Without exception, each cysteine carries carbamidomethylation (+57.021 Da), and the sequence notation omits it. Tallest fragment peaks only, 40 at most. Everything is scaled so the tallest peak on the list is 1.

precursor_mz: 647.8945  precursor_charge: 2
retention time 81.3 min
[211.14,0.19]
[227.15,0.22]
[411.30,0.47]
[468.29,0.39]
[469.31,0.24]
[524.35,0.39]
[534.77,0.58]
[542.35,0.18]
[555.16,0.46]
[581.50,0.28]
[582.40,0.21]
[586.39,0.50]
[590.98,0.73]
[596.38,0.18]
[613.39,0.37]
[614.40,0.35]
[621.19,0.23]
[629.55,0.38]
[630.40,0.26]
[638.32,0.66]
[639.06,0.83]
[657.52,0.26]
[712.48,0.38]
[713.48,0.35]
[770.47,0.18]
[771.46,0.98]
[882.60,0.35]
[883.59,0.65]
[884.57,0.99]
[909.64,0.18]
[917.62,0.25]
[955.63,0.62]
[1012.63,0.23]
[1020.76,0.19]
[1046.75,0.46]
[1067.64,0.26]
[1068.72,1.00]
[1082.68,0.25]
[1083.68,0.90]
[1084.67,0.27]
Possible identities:
1. LILAINAGSSSLK(+8) 0.99
Modified residues: a heavy SILAC label on K13
Elemental formula: C51[13C]6H103N13[15N]2O18
Calculated mass: 1293.7748 Da
Mass error: -0.2 ppm
Explained intensity: 41%
Cleavages seen: 6 of 12
From protein: Acetate kinase (ackA, A6QHP5)
Annotated peaks:
- b(2), 227.15
- b(4), 411.30
- b(5), 524.35
- y(11) 2+, 534.77
- y(6), 586.39
- precursor-H2O 2+, 639.06
- y(7), 657.52
- y(8), 771.46
- y(9), 884.57
- y(10), 955.63
- y(11), 1068.72

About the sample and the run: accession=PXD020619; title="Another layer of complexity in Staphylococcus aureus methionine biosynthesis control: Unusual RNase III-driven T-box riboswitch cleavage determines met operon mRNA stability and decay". This sample is of Staphylococcus aureus subsp. aureus str. Newman origin. Cleavage enzyme: trypsin. Method used for fragmentation: CID. The fragment scans are low resolution (about ±0.5 m/z).